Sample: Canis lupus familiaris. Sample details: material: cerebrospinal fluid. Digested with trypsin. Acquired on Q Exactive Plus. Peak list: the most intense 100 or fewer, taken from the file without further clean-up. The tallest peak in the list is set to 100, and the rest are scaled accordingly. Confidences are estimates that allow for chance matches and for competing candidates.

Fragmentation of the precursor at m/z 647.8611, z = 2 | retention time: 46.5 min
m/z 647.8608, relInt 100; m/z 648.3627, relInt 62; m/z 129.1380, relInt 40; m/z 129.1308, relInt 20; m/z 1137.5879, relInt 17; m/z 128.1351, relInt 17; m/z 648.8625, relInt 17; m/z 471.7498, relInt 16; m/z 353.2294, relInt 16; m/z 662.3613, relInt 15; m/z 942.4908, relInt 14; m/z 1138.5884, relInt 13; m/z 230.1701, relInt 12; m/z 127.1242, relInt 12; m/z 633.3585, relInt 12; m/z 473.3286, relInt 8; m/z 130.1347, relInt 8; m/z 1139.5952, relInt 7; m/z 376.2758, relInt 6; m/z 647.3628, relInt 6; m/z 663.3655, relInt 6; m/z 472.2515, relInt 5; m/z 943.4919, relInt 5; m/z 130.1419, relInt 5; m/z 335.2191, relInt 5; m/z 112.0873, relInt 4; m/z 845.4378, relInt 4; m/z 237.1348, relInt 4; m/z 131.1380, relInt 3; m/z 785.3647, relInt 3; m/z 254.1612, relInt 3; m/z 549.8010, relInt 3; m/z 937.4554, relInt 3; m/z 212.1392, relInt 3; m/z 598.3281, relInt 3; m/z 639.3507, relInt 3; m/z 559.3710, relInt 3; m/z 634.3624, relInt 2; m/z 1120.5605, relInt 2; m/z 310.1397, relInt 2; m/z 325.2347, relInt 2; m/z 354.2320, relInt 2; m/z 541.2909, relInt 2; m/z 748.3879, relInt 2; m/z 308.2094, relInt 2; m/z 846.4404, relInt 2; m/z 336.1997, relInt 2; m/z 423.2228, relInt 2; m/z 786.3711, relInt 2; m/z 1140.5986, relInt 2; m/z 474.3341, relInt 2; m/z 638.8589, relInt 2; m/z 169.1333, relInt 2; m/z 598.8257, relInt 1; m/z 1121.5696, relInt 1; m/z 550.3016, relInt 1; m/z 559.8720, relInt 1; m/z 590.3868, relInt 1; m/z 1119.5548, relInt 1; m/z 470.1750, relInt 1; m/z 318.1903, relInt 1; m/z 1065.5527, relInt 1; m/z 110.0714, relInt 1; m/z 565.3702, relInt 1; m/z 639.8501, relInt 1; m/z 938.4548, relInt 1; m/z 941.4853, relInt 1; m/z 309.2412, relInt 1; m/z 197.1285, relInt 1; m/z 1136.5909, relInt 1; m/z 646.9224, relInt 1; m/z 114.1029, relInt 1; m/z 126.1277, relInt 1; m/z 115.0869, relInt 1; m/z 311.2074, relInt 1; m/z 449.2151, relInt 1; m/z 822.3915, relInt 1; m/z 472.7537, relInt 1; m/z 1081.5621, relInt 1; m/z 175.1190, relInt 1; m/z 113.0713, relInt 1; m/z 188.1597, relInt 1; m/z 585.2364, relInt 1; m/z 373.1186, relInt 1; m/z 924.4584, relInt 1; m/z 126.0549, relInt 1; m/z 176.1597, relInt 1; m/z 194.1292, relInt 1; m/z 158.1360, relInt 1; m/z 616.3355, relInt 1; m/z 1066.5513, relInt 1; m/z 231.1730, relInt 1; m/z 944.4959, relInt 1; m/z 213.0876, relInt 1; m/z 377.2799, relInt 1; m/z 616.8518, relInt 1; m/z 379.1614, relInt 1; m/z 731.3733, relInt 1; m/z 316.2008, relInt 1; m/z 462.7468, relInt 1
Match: VPRPPDC[+57.0215]PK[+229.1629]
Confidence in the match: 0.99
Alternative assignments: none close
Modified residues: carbamidomethylation on C7 and a TMT 6/10/11-plex tag on K9; Formula: C54[13C]4H96N15[15N]O15S; Calculated mass: 1293.7066 Da; Precursor mass error: +0.8 ppm; Bond coverage: 8 of 8; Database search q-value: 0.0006; Observed mass: 1293.708 Da; Order taken from the database: none
Peaks accounted for:
112.0873: imm R-17
126.1277: tag reporter
127.1242: tag reporter
128.1351: tag reporter
129.1308: tag reporter
129.1380: tag reporter
130.1347: tag reporter
130.1419: tag reporter
131.1380: tag reporter
169.1333: a2
197.1285: b2
213.0876: int. PD
230.1701: whole tag
231.1730: whole tag isotope
254.1612: int. PR
310.1397: int. PPD
325.2347: a3
335.2191: b3-18
336.1997: b3-17
353.2294: b3
354.2320: b3 isotope
373.1186: int. PDC[+57.0215]
376.2758: y1
377.2799: y1 isotope
423.2228: y5^2
462.7468: y6-18^2
471.7498: y6^2
472.2515: y6^2 isotope
472.7537: y6^2 2nd isotope
473.3286: y2
474.3341: y2 isotope
541.2909: y7-17^2
549.8010: y7^2
550.3016: y7^2 isotope
598.3281: y8^2
598.8257: y8^2 isotope
616.3355: y3-17
633.3585: y3
634.3624: a6
638.8589: p-18^2
639.3507: p-17^2
639.8501: p-17^2 isotope
647.8608: p^2
648.3627: p^2 isotope
648.8625: p^2 2nd isotope
662.3613: b6
663.3655: b6 isotope
748.3879: y4
822.3915: b7
845.4378: y5
846.4404: y5 isotope
942.4908: y6
943.4919: y6 isotope
944.4959: y6 2nd isotope
1081.5621: y7-17